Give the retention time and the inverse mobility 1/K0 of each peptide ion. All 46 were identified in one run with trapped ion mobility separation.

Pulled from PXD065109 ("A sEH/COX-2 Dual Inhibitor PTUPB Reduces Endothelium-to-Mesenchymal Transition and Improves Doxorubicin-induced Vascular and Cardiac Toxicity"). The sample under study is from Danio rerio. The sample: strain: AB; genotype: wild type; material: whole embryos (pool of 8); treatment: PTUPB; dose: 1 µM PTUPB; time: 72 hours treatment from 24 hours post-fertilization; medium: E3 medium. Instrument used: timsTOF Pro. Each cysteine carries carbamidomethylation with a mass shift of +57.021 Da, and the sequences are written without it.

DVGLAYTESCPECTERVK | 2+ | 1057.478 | 58.2 min | 1.190
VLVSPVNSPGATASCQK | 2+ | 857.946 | 48.2 min | 1.048
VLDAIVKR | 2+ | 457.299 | 27.3 min | 0.793
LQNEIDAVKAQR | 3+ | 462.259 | 25.7 min | 0.776
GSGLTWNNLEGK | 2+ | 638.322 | 56.2 min | 0.900
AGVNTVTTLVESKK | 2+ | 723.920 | 64.4 min | 1.028
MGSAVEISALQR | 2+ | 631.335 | 55.9 min | 0.897
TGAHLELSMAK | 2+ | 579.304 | 30.0 min | 0.865
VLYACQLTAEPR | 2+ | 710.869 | 55.3 min | 0.984
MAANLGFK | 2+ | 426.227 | 31.7 min | 0.749
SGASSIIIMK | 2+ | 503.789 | 35.6 min | 0.790
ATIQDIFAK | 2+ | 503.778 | 61.3 min | 0.811
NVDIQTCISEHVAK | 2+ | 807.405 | 62.3 min | 1.039
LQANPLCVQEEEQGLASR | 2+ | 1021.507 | 54.6 min | 1.126
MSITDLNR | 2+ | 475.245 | 31.8 min | 0.789
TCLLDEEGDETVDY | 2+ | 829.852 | 42.6 min | 1.003
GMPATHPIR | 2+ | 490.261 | 21.9 min | 0.816
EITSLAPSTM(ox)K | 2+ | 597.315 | 27.9 min | 0.873
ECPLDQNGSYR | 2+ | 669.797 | 24.4 min | 0.910
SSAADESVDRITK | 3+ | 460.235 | 23.4 min | 0.726
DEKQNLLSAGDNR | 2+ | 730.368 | 25.7 min | 0.955
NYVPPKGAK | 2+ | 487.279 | 18.5 min | 0.804
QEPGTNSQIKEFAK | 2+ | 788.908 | 26.2 min | 1.038
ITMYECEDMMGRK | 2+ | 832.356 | 64.0 min | 1.039
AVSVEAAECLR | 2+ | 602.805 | 49.9 min | 0.869
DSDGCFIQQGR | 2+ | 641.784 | 26.1 min | 0.889
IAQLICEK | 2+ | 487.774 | 28.9 min | 0.804
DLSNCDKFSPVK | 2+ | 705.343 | 58.0 min | 0.955
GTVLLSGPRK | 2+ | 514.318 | 25.3 min | 0.843
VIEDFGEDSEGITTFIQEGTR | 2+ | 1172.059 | 65.0 min | 1.202
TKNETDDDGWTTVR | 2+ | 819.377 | 26.2 min | 1.023
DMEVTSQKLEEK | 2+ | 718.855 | 25.8 min | 0.985
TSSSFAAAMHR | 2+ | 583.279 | 25.2 min | 0.907
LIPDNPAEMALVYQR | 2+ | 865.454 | 67.0 min | 1.091
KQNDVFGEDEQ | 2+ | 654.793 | 24.9 min | 0.905
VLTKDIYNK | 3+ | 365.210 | 23.7 min | 0.690
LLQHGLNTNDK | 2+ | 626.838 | 22.7 min | 0.932
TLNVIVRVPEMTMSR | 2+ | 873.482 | 68.0 min | 1.099
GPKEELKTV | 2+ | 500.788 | 22.7 min | 0.782
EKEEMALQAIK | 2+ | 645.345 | 30.1 min | 0.911
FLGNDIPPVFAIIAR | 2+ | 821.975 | 68.4 min | 1.025
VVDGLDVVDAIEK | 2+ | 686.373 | 63.2 min | 0.937
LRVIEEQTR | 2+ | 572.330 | 62.9 min | 0.865
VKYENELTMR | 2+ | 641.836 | 27.9 min | 0.914
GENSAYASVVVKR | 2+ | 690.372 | 26.5 min | 0.981
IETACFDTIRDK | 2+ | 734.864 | 62.5 min | 0.987